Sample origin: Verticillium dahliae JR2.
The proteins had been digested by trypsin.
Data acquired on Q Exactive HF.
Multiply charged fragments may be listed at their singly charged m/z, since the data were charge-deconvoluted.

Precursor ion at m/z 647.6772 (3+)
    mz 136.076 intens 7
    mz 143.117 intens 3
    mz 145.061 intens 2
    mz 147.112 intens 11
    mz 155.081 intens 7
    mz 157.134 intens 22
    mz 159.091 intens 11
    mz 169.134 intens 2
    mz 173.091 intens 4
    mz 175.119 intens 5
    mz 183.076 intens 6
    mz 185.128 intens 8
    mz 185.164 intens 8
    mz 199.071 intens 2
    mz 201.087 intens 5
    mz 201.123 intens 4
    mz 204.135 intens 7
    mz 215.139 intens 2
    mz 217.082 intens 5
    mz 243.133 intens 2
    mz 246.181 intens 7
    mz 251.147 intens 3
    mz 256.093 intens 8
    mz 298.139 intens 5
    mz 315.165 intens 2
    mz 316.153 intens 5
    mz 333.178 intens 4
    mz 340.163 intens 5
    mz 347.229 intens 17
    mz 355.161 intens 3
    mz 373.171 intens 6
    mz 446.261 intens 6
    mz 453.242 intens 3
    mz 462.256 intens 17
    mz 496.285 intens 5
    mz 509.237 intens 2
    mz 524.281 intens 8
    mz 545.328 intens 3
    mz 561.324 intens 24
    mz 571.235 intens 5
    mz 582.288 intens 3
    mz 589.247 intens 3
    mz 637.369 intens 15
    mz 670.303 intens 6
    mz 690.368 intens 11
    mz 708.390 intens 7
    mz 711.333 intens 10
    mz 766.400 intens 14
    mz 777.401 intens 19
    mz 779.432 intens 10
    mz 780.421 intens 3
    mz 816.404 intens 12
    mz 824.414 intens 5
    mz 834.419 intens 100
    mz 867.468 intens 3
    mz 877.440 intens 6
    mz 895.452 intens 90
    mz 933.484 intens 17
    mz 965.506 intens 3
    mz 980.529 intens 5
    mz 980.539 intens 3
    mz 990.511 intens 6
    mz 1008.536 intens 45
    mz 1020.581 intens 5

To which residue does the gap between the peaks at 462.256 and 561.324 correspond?
Subtraction gives 99.068, which matches the residue mass of valine (V) (99.068).

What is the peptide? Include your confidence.
ALTTHLEELVGSEVDTVK - high

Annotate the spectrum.
147.112 -> y1 +K, 246.181 -> y2 +V, 347.229 -> y3 +T, 462.256 -> y4 +D, 561.324 -> y5 +V, 690.368 -> y6 +E, 777.401 -> y7 +S, 834.419 -> y8 +G, 933.484 -> y9 +V, 185.128 -> b2 +AL, 524.281 -> b5 +TTH, 637.369 -> b6 +L, 895.452 -> b8 +EE, 1008.536 -> b9 +L, 816.404 -> y8-H2O, 877.440 -> b8-H2O, 157.134 -> a2, 496.285 -> a5, 980.539 -> a9, 145.061 -> int. GS, 199.071 -> int. SE-H2O, 201.123 -> int. TV, 215.139 -> int. LT, 217.082 -> int. SE, 243.133 -> int. LE, 340.163 -> int. TTH, 373.171 -> int. VGSE, 453.242 -> int. LTTH, 509.237 -> int. HLEE

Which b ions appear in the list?
b2, b5, b6, b8 and b9.